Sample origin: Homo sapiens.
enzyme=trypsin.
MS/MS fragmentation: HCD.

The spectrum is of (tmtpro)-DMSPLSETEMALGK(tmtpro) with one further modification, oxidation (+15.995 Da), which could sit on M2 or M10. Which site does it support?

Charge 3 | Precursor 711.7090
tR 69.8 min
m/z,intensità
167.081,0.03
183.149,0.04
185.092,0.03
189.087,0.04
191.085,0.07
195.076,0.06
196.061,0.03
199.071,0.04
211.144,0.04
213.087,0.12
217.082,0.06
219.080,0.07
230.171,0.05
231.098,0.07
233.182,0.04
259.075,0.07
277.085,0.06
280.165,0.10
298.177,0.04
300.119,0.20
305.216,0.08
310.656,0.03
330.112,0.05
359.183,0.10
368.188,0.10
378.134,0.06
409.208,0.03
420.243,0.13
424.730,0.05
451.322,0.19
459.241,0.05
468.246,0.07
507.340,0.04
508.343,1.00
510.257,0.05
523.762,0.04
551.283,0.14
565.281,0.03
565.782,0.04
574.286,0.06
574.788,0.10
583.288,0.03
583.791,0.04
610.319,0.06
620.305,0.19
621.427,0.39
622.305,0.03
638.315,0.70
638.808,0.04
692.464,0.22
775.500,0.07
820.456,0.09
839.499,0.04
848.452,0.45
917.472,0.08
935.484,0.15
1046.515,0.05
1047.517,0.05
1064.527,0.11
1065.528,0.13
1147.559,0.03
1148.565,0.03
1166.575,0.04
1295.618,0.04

ion(s): b3 at 638.315, b5 at 848.452 and b6 at 935.484 | fits: M10 | does not fit: M2. The residue carrying it is M10: (tmtpro)-DMSPLSETEM(ox)ALGK(tmtpro).

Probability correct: 0.99
Assignments: 167.081 internal SP-H2O; 183.149 internal PL-CO; 185.092 internal SP; 189.087 internal SE-CO; 191.085 internal MS-CO; 199.071 internal SE-H2O; 211.144 internal PL; 213.087 internal ET-H2O; 217.082 internal SE; 219.080 internal MS; 231.098 internal ET; 259.075 internal EM(ox)-H2O; 277.085 internal EM(ox); 280.165 internal SPL-H2O; 298.177 internal SPL; 305.216 whole tag; 378.134 internal TEM(ox); 420.243 b1; 451.322 y1; 508.343 y2; 551.283 b2; 610.319 a3; 620.305 b3-H2O; 621.427 y3; 638.315 b3; 692.464 y4; 775.500 y5-CH4SO; 820.456 a5; 839.499 y5; 848.452 b5; 917.472 b6-H2O; 935.484 b6; 1046.515 b7-H2O; 1047.517 b7-H2O iso1; 1064.527 b7; 1065.528 b7 iso1; 1147.559 b8-H2O; 1148.565 b8-H2O iso1